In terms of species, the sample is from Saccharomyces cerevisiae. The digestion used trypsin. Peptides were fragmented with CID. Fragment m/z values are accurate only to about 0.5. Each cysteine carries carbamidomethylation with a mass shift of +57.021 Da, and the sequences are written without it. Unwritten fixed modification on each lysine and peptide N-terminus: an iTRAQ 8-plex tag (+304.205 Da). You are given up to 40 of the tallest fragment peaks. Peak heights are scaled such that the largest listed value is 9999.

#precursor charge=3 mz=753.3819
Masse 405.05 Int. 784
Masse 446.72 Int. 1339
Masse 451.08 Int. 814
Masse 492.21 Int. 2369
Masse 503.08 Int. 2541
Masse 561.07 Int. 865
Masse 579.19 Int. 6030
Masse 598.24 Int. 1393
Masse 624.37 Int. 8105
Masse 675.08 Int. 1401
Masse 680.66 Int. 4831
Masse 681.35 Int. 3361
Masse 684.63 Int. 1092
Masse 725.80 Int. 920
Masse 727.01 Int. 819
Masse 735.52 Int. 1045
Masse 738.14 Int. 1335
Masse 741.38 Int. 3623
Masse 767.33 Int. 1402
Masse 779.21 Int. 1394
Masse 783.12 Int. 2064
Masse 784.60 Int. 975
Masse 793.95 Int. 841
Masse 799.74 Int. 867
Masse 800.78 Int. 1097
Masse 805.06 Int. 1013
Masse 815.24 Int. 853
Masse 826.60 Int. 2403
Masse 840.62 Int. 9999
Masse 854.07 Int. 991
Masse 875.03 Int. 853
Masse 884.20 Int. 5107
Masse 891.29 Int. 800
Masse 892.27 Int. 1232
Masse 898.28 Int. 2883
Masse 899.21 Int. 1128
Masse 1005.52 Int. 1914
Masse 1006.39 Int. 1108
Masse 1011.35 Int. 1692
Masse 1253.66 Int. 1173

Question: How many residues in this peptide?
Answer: It contains 17 residues.

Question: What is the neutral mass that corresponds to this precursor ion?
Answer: 2257.124 Da, where the mass equals 3 times (m/z − 1.00728).

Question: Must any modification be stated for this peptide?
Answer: None to report.

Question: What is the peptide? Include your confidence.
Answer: TMLELLNQLDGFSSDDR (confidence 99%)

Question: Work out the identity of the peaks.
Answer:
mz,ion
405.05,y(3)
492.21,y(4)
579.19,y(5)
783.12,y(7)
898.28,y(8)
1011.35,y(9)
1253.66,y(11)
805.06,y(14)^2
779.21,b(4)
892.27,b(5)
1005.52,b(6)
624.37,b(8)^2
680.66,b(9)^2
767.33,b(11)^2
840.62,b(12)^2
884.20,b(13)^2
875.03,b(13)-18^2
561.07,y(5)-18 or y(10)-18^2
899.21,y(8) M+1
1006.39,b(6) M+1

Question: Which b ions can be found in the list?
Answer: b4, b5, b6, b8, b9, b11, b12 and b13.